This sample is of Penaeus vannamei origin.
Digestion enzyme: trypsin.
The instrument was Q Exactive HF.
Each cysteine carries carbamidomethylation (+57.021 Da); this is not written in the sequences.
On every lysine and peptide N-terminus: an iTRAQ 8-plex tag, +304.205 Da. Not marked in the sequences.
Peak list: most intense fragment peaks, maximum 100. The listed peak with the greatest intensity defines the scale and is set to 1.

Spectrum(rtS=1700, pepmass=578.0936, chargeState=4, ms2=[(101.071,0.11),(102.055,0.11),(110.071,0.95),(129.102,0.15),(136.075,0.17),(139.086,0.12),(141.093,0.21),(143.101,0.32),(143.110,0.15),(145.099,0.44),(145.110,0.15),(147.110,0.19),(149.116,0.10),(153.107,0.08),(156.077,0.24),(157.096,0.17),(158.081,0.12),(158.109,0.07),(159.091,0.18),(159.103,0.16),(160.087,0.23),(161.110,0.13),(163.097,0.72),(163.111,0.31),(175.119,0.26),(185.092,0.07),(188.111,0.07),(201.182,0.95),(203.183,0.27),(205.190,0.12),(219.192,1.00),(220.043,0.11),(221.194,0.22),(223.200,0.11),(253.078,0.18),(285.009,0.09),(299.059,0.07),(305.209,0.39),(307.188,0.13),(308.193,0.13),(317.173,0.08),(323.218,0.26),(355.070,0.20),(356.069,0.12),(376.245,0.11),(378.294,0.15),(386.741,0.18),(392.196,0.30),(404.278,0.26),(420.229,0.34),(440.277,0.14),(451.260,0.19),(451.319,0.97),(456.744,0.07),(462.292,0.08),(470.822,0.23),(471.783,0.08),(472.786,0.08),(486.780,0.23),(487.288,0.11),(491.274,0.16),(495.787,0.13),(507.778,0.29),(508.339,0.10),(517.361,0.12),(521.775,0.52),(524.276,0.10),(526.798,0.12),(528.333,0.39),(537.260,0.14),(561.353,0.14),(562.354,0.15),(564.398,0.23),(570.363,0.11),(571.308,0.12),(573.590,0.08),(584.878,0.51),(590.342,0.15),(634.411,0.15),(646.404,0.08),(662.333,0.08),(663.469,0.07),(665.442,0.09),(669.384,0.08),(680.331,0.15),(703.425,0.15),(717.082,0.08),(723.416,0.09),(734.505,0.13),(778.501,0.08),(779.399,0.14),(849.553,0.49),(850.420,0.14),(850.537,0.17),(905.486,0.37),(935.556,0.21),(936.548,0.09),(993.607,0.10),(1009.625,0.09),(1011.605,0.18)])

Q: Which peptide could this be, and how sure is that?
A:
* VIESGDHVIN[+0.9840]GKK 0.98

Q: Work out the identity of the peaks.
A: y1 451.32, imm H 110.07, b7++ 521.78, y5++ 584.88, y4++ 528.33, whole tag 305.21, b6 905.49, b1 404.28, y3++ 470.82, y6++ 634.41, b8++ 571.31, b2 517.36, imm E 102.06, b3 646.40, precursor-H2O++++ 573.59

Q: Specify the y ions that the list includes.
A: y1, y3, y4, y5 and y6.

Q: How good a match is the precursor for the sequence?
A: By calculation the m/z is 578.0952, which means an error of -2.8 ppm.

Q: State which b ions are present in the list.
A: b1, b2, b3, b6, b7 and b8.

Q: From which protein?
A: RNA recognition motif (RRM) (C7M84_016437, A0A3R7LX65), residues 114 to 126.